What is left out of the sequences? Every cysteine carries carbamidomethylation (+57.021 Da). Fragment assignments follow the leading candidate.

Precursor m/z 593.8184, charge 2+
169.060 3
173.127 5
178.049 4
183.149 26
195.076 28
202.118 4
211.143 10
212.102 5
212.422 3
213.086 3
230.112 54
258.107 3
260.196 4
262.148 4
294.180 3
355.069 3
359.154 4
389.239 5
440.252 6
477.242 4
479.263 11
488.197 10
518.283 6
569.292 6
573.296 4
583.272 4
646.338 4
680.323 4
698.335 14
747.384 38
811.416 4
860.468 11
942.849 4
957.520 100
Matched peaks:
  183.149 int. PI-CO
  202.118 a2
  211.143 int. PI
  212.102 b2-H2O
  213.086 b2-NH3
  230.112 b2
  258.107 int. QE
  260.196 y2
  359.154 int. TQE
  389.239 y3
  440.252 b4
  479.263 y8(2+)
  488.197 int. TQEE
  518.283 y4
  569.292 int. PITQE
  646.338 y5
  698.335 int. PITQEE
  747.384 y6
  860.468 y7
  957.520 y8
Putative peptide: TQPITQEELK
Confidence: almost certain, 99%
Mods: none; Theoretical neutral mass: 1185.6241 Da; Precursor mass error: -1.6 ppm; Intensity explained: 81%; Bonds covered: 7 of 9; Residues whose order the peaks leave open: T1-Q2, L9-K10

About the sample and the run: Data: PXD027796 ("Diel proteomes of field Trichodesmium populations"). Sample conditions: organism: Trichodesmium; material: colonies of mixed morphology; setting: open ocean surface, subtropical Atlantic; extract: SDS protein extract, tryptic digest. The proteins underwent trypsin digestion. Spectra from Q Exactive HF.